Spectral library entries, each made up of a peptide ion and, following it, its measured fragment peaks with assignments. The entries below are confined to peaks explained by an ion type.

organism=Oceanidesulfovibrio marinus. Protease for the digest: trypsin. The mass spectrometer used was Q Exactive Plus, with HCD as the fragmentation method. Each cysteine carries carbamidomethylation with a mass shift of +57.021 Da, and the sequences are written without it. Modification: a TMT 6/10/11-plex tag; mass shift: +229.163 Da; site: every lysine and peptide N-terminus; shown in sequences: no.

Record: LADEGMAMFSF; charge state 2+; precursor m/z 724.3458
104.053 (370) [imm. M],
120.081 (999) [imm. F],
166.086 (275) [y(1)],
230.170 (86) [whole tag],
235.107 (166) [y(2)-H2O],
253.118 (236) [y(2)],
343.254 (34) [b(1)],
414.292 (33) [b(2)],
529.318 (73) [b(3)],
658.361 (36) [b(4)],
715.383 (195) [b(5)],
818.430 (34) [a(6)],
846.422 (231) [b(6)],
889.468 (33) [a(7)],
917.459 (503) [b(7)],
1048.500 (218) [b(8)]
Confidence: 0.99

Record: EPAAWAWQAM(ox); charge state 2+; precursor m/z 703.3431
101.071 (100) [imm. Q],
102.055 (119) [imm. E],
104.053 (83) [imm. M],
159.091 (999) [imm. W],
166.053 (693) [y(1)],
173.092 (272) [y(2)-CH4SO],
200.103 (68) [internal QA],
230.170 (504) [whole tag],
237.090 (789) [y(2)],
258.123 (141) [internal AW],
315.145 (203) [internal WQ],
347.138 (210) [y(3)-H2O],
348.121 (180) [y(3)-NH3],
359.212 (329) [b(1)],
365.149 (74) [y(3)],
386.182 (95) [internal AWQ],
527.303 (106) [b(3)],
598.339 (417) [b(4)],
756.426 (95) [a(5)],
784.418 (364) [b(5)],
855.456 (777) [b(6)],
1013.543 (68) [a(7)],
1041.536 (172) [b(7)],
1169.595 (90) [b(8)]
Confidence: 0.99

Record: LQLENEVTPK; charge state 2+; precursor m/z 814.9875
230.170 (636) [whole tag],
244.093 (27) [internal EN],
315.259 (134) [a(1)],
343.254 (393) [b(1)],
376.275 (263) [y(1)],
471.312 (264) [b(2)],
473.328 (999) [y(2)],
556.405 (41) [a(3)],
574.375 (247) [y(3)],
584.398 (143) [b(3)],
673.445 (134) [y(4)],
713.440 (166) [b(4)],
802.489 (42) [y(5)],
805.983 (119) [precursor-H2O++],
806.476 (294) [precursor-NH3++],
827.482 (95) [b(5)],
916.531 (105) [y(6)],
956.525 (192) [b(6)],
1045.573 (78) [y(7)],
1055.595 (177) [b(7)],
1138.634 (36) [b(8)-H2O],
1156.641 (209) [b(8)],
1286.722 (60) [y(9)]
Confidence: 0.99